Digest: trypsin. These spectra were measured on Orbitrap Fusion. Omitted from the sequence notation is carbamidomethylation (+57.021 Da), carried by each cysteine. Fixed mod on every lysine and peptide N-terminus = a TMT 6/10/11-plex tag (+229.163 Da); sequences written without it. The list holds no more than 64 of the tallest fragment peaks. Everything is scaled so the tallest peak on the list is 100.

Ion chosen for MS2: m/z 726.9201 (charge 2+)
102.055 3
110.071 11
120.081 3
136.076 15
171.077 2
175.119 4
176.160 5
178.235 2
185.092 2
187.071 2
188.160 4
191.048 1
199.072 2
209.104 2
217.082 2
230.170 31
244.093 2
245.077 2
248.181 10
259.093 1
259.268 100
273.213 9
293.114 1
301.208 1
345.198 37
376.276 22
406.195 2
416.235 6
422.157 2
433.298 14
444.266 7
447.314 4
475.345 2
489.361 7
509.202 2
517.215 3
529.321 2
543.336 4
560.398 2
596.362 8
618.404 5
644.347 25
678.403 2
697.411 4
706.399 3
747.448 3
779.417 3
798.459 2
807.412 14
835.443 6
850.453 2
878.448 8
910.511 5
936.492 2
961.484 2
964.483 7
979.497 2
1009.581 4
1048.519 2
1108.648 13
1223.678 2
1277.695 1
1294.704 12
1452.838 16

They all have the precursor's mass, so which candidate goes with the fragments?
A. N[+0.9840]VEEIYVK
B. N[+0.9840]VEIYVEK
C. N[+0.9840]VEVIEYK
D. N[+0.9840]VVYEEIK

(D)
Per candidate, the matched b and y ions number 6 for A, 5 for B, 5 for C and 13 for D.

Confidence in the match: near certain
Peak annotations: 376.276 y1, 489.361 y2, 618.404 y3, 747.448 y4, 910.511 y5, 1009.581 y6, 1108.648 y7, 345.198 b1, 444.266 b2, 543.336 b3, 706.399 b4, 835.443 b5, 964.483 b6, 678.403 a4, 936.492 a6, 1452.838 parent, 422.157 YEE internal, 102.055 imm E, 136.076 imm Y, 230.170 whole tag